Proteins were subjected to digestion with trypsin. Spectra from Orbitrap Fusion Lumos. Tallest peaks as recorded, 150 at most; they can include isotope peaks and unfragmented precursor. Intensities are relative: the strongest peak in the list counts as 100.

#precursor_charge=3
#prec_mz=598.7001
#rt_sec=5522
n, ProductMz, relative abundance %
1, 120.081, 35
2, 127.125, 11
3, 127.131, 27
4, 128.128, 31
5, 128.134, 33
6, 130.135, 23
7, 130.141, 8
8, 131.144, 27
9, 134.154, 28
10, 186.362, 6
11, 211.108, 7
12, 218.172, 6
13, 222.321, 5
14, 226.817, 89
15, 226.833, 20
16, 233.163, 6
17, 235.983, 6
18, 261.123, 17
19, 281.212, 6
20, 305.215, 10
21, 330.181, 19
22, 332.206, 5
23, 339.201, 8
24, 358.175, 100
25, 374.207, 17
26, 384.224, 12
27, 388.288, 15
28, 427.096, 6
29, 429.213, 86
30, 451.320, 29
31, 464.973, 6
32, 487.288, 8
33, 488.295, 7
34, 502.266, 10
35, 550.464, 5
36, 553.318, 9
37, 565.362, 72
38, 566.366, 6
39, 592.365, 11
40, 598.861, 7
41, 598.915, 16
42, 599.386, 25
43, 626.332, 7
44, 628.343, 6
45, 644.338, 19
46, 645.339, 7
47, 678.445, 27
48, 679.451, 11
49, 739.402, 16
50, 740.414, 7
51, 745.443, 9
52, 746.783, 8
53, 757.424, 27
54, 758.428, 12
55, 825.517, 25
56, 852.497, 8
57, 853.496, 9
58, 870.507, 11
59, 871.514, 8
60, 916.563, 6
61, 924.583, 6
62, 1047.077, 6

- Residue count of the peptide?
  The peptide has 13 residues.

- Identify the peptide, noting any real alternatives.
  QVGVPYIIVFLNK[+304.2071], secure, 99%

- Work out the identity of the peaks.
  120.08 F immonium; 127.13 tag reporter; 127.13 tag reporter; 128.13 tag reporter; 128.13 tag reporter; 130.14 tag reporter; 130.14 tag reporter; 131.14 tag reporter; 134.15 tag reporter; 211.11 b2-NH3; 305.22 tag ion; 374.21 internal PYI; 384.22 b4; 451.32 y1; 487.29 internal PYII; 565.36 y2; 566.37 y2 13C; 626.33 b6-H2O; 644.34 b6; 645.34 b6 13C; 678.45 y3; 679.45 y3 13C; 757.42 b7; 758.43 b7 13C; 825.52 y4; 852.50 b8-H2O; 870.51 b8; 871.51 b8 13C; 924.58 y5

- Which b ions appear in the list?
  b4, b6, b7 and b8.